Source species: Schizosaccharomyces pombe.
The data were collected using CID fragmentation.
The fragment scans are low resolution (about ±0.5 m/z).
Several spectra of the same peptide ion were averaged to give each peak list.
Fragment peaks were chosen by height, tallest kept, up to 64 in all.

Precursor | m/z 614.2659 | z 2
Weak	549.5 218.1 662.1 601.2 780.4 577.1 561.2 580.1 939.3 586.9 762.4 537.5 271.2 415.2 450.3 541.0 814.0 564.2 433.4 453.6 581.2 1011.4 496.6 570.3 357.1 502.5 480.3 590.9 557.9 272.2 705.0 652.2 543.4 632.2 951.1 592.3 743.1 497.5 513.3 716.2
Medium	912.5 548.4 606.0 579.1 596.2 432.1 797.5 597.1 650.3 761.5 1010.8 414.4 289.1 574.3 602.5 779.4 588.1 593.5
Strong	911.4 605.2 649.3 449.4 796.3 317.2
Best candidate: C[Carbamidomethyl]GVDFTVC[Carbamidomethyl]NR
Conf.: 99%
Modifications: carbamidomethylation on C1 and carbamidomethylation on C8
Taxon: Schizosaccharomyces pombe
Order not shown by the fragments: C1-G2, N9-R10
Annotated peaks:
449.4,y3
548.4,y4
649.3,y5
796.3,y6
911.4,y7
218.1,b2
317.2,b3
432.1,b4
579.1,b5
779.4,b7
939.3,b8
271.2,y2-H2O
632.2,y5-NH3
561.2,b5-H2O
662.1,b6-H2O
761.5,b7-H2O
289.1,y2 or a3
605.2,p-H2O^2
450.3,y3 isotope
549.5,y4 isotope
580.1,b5 isotope
650.3,y5 isotope
762.4,b7-H2O isotope
912.5,y7 isotope